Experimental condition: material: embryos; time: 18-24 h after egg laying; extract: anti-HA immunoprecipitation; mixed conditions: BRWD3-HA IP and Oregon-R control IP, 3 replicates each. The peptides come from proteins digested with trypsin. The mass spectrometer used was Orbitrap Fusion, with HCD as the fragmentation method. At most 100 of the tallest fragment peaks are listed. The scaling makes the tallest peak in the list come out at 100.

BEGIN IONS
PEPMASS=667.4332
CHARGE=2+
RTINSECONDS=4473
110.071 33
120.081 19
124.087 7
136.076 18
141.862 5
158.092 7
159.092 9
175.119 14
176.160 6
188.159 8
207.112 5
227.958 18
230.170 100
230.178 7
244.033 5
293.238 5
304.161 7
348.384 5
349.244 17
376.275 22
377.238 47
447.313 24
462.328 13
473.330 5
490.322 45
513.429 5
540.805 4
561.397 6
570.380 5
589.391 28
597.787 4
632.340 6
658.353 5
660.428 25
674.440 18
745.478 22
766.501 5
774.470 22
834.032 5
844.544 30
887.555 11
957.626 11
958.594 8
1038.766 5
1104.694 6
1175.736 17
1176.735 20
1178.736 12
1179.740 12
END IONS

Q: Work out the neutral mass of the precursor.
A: The value is 1332.852 Da, the product of (m/z − 1.00728) and 2.

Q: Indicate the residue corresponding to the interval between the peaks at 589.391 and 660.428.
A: Gap of 71.037 observed, consistent with residue mass 71.037 for alanine (A).

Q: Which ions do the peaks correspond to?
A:
mz,ion
376.28,y1 +K(+229.16)
447.31,y2 +A
674.44,y4 +NL
745.48,y5 +A
844.54,y6 +V
957.63,y7 +I
377.24,b1 +(+229.16)-F
490.32,b2 +I
589.39,b3 +V
660.43,b4 +A
774.47,b5 +N
887.56,b6 +L
958.59,b7 +A
349.24,a1
462.33,a2
561.40,a3
120.08,F immonium
230.17,cleaved tag

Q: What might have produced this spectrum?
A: (+229.16)-FIVANLAK(+229.16)
Confidence in the match: very high

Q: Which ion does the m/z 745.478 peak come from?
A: m/z 745.478 is y5: the last 5 residues (ANLAK), charge 1+.

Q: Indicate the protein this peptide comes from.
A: Nuclear pore complex protein Nup93-1 (Nup93-1, Q9XZ06), residues 266 to 273; number of other genes with the same peptide: 1.

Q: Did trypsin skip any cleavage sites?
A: None.

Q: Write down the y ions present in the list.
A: y1, y2, y4, y5, y6 and y7.